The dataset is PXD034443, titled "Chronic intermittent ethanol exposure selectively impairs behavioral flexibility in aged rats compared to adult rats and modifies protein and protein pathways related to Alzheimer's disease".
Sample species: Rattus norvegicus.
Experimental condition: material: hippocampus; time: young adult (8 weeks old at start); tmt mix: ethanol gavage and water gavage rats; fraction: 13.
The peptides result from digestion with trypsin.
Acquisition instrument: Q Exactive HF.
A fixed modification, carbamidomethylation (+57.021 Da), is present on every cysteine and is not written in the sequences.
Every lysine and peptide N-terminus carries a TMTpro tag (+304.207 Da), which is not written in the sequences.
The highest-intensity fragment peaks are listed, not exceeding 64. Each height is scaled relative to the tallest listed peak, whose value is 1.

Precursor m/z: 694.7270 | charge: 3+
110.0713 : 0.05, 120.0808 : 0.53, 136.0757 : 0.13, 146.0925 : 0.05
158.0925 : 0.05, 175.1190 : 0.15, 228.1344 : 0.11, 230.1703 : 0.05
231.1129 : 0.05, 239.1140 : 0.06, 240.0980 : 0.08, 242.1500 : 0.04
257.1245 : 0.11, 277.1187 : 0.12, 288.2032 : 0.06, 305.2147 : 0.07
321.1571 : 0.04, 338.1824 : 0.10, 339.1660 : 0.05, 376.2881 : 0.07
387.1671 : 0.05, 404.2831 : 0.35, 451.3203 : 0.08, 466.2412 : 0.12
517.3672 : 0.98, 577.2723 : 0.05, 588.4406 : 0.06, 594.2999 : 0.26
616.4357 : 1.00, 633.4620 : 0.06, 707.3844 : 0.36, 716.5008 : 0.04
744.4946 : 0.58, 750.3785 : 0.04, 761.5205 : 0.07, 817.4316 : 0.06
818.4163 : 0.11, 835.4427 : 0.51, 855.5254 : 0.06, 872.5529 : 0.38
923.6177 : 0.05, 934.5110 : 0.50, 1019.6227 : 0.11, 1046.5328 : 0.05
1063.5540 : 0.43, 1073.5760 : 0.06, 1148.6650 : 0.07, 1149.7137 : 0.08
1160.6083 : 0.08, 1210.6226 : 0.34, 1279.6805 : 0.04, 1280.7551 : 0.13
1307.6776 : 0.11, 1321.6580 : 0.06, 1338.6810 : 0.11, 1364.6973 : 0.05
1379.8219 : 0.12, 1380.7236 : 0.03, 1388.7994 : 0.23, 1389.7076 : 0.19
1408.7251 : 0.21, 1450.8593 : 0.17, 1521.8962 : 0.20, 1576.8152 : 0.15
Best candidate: VLVQQFEVQLQQYR
Probability correct: 0.99
Alternative assignments: none
Modified residues: only the fixed ones; Elemental formula: C89[13C]7H153N23[15N]2O26; Calculated monoisotopic mass: 2081.1594 Da; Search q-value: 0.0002; Precursor neutral mass: 2081.159 Da
Explained peaks:
110.0713 : 0.05 <n/a>, 120.0808 : 0.53 <imm(F)>, 136.0757 : 0.13 <imm(Y)>, 146.0925 : 0.05 <n/a>
158.0925 : 0.05 <y1-NH3>, 175.1190 : 0.15 <y1>, 228.1344 : 0.11 <int VQ>, 230.1703 : 0.05 <n/a>
231.1129 : 0.05 <n/a>, 239.1140 : 0.06 <n/a>, 240.0980 : 0.08 <n/a>, 242.1500 : 0.04 <int QL>
257.1245 : 0.11 <int QQ>, 277.1187 : 0.12 <int FE>, 288.2032 : 0.06 <n/a>, 305.2147 : 0.07 <intact tag>
321.1571 : 0.04 <y2-NH3>, 338.1824 : 0.10 <y2>, 339.1660 : 0.05 <n/a>, 376.2881 : 0.07 <a1>
387.1671 : 0.05 <n/a>, 404.2831 : 0.35 <b1>, 451.3203 : 0.08 <n/a>, 466.2412 : 0.12 <y3>
517.3672 : 0.98 <b2>, 577.2723 : 0.05 <y4-NH3>, 588.4406 : 0.06 <a3>, 594.2999 : 0.26 <y4>
616.4357 : 1.00 <b3>, 633.4620 : 0.06 <n/a>, 707.3844 : 0.36 <y5>, 716.5008 : 0.04 <a4>
744.4946 : 0.58 <b4>, 750.3785 : 0.04 <n/a>, 761.5205 : 0.07 <n/a>, 817.4316 : 0.06 <n/a>
818.4163 : 0.11 <y6-NH3>, 835.4427 : 0.51 <y6>, 855.5254 : 0.06 <b5-NH3>, 872.5529 : 0.38 <b5>
923.6177 : 0.05 <n/a>, 934.5110 : 0.50 <y7>, 1019.6227 : 0.11 <b6>, 1046.5328 : 0.05 <y8-NH3>
1063.5540 : 0.43 <y8>, 1073.5760 : 0.06 <n/a>, 1148.6650 : 0.07 <b7>, 1149.7137 : 0.08 <n/a>
1160.6083 : 0.08 <n/a>, 1210.6226 : 0.34 <y9>, 1279.6805 : 0.04 <n/a>, 1280.7551 : 0.13 <n/a>
1307.6776 : 0.11 <n/a>, 1321.6580 : 0.06 <y10-NH3>, 1338.6810 : 0.11 <y10>, 1364.6973 : 0.05 <n/a>
1379.8219 : 0.12 <n/a>, 1380.7236 : 0.03 <n/a>, 1388.7994 : 0.23 <n/a>, 1389.7076 : 0.19 <n/a>
1408.7251 : 0.21 <n/a>, 1450.8593 : 0.17 <n/a>, 1521.8962 : 0.20 <n/a>, 1576.8152 : 0.15 <n/a>